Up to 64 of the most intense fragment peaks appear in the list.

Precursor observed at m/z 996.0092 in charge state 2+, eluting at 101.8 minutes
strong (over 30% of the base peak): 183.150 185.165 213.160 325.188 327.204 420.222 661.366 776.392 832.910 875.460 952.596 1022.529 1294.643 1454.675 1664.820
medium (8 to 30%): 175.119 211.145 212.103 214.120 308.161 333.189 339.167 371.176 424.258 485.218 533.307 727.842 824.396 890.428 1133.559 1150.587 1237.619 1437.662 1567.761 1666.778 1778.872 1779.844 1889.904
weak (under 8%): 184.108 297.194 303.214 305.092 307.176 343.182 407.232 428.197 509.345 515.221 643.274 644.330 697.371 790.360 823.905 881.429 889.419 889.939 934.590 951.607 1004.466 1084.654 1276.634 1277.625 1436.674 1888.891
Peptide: IVNPLC[+57.0215]GSQFVDQLSGTR
How sure: 99%
Not ruled out: none in contention
PTMs: carbamidomethylation on C6 | Molecular formula: C85H139N25O28S | Monoisotopic mass: 1989.9942 Da | Mass error: +4.8 ppm | From protein: Uncharacterized protein (A0A8R1WMI8) | Position in protein: 652-669 | Precursor neutral mass: 1990.004 Da
Peak assignments:
1454.675  y13
1294.643  y12
1664.820  y15
832.910  y15²⁺
661.366  y6
1022.529  y9
776.392  y7
213.160  b2
185.165  a2
875.460  y8
327.204  b3
420.222  y4
183.150  internal PL-CO
325.188  internal NPL
1237.619  y11
1150.587  y10
371.176  internal PLC[+57.0215]
211.145  internal PL
1567.761  y14
212.103  internal NP
333.189  y3
175.119  y1
424.258  b4
533.307  y5
824.396  b8-NH3
214.120  internal VN
727.842  y13²⁺
485.218  internal NPLC[+57.0215]
1133.559  y10-NH3
823.905  y15-H2O²⁺
1436.674  y13-H2O
407.232  b4-NH3
1277.625  y12-NH3
428.197  internal PLC[+57.0215]G
184.108  internal NP-CO
889.939  y16²⁺
305.092  internal C[+57.0215]GS
697.371  b6
1276.634  y12-H2O

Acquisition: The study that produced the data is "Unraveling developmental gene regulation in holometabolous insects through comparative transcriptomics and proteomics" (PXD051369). The material is from Bombyx mori. The sample: material: whole animal; time: pupa, day 3 post-pupation; stage: pupa. enzyme=trypsin. Measured on Orbitrap Exploris 480 (HCD).